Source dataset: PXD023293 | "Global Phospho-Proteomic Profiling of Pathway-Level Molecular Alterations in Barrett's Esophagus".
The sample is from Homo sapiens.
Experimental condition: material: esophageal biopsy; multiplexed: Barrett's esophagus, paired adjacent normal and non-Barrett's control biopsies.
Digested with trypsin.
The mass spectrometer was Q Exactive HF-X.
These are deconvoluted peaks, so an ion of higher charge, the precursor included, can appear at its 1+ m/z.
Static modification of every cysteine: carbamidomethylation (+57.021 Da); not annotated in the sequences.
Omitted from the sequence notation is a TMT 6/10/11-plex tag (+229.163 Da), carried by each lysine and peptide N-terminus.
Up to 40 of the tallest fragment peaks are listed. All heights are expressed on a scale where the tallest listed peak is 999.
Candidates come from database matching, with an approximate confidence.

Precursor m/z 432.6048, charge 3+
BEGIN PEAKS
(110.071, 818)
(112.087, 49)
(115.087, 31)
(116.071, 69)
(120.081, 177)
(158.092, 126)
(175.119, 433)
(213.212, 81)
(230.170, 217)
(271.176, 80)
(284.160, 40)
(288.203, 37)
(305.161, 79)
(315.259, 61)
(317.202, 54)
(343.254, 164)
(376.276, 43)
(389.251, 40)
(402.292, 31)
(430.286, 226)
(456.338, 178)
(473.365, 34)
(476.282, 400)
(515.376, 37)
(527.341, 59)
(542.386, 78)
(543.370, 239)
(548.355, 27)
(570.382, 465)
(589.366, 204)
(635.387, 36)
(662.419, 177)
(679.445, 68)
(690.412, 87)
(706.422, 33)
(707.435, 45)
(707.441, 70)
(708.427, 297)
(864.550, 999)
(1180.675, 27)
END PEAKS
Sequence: ILNHLSTLR
Est. probability: 0.99
Chemical formula: C55[13C]4H103N16[15N]O15
Calculated mass: 1294.7924 Da
Matched intensity: 56%
Bonds covered: 8 of 8
Protein: Tripartite motif-containing protein 26 (TRIM26, Q12899)
Location: 149-157
Taxon: Homo sapiens
Neutral mass: 1294.793 Da
Residues the ladder does not order: none
What each peak is:
175.119 → y1
288.203 → y2
389.251 → y3
476.282 → y4
589.366 → y5
343.254 → b1
456.338 → b2
570.382 → b3
707.441 → b4
158.092 → y1-NH3
271.176 → y2-NH3
690.412 → b4-NH3
315.259 → a1
542.386 → a3
679.445 → a4
110.071 → H immonium
112.087 → R-NH3 immonium
230.170 → intact tag